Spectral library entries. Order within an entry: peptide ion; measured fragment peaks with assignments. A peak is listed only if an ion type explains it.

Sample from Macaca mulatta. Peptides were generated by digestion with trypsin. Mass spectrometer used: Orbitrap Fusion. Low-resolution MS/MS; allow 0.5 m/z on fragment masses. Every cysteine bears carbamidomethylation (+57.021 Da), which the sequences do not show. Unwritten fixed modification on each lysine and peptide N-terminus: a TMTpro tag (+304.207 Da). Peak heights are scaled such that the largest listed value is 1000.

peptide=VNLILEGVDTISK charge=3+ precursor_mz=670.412
451.34,"375" = y1+
522.35,"59" = b7++
538.41,"924" = y2+
571.89,"101" = b8++
651.51,"33" = y3+
679.92,"120" = b10++
727.50,"1000" = b11-H2O++ or b4-NH3+
736.49,"349" = b11++
744.44,"47" = b4+
780.02,"388" = b12++
867.56,"21" = y5+
Posterior probability: 99%